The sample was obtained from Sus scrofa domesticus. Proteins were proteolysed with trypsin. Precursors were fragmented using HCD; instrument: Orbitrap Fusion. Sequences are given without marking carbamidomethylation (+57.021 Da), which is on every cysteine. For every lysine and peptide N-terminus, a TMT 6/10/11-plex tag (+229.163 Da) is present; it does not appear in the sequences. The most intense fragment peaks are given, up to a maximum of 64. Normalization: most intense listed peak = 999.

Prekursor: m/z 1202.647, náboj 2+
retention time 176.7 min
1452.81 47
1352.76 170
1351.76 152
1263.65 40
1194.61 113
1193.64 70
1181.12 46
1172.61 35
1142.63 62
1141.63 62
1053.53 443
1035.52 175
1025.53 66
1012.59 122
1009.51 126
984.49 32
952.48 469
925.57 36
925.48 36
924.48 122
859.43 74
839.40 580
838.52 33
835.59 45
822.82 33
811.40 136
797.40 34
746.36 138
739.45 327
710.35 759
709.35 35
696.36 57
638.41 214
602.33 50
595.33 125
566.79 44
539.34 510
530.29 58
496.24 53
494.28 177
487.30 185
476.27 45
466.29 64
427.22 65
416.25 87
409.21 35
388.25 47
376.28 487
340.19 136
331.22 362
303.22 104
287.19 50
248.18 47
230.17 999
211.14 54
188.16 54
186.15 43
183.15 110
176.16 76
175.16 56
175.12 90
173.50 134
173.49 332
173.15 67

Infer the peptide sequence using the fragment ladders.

Given a precursor m/z of 1202.647 and a charge of 2+, the neutral mass equals 2403.279 Da.

y series, C-terminal residue first, counted from water plus a proton (19.018):
y1 376.28: +357.26 = K(+229.16)
y2 539.34: +163.06 = Y
y3 638.41: +99.07 = V
y4 739.45: +101.04 = T
y5 838.52: +99.07 = V
y7 1012.59: +174.07 = perhaps S + S
y8 1141.63: +129.04 = E
y10 1351.76: +210.13 = perhaps L/I + P (order unknown)
y11 1452.81: +101.05 = T
Gap between the last y ion and the whole peptide (MH+): 951.48 = a gap of unknown composition

b series, N-terminal residue first, counted from a proton (1.007):
b1 331.22: +330.21 = T with the terminal +229.16
b2 494.28: +163.06 = Y
b3 595.33: +101.05 = T
b4 710.35: +115.02 = D
b5 839.40: +129.05 = E
b6 952.48: +113.08 = L/I
b7 1053.53: +101.05 = T
b9 1263.65: +210.12 = perhaps L/I + P (order unknown)

Together the steps give TYTDELT<gap 210.12>E<gap 174.07>VTVYK, with each open stretch written as its mass. L stands for leucine or isoleucine, which have the same mass.

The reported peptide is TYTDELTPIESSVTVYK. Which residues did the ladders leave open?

The gap of 210.12 is PI, calculated 210.137.
The gap of 174.07 is SS, calculated 174.064.
Peptide mass: 2403.283 Da (calculated).

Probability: 99%
Peak identities:
ion	m/z
y1	376.28
y2	539.34
y3	638.41
y4	739.45
y5	838.52
y7	1012.59
y8	1141.63
y10	1351.76
y11	1452.81
b1	331.22
b2	494.28
b3	595.33
b4	710.35
b5	839.40
b6	952.48
b7	1053.53
b9	1263.65
b2-H2O	476.27
b7-H2O	1035.52
a1	303.22
a2	466.29
a5	811.40
a6	924.48
a7	1025.53
p-H2O++	1193.64
internal PI-CO	183.15
internal PI	211.14
internal PIE	340.19
internal PIES	427.22
intact tag	230.17
y8 iso1	1142.63
y10 iso1	1352.76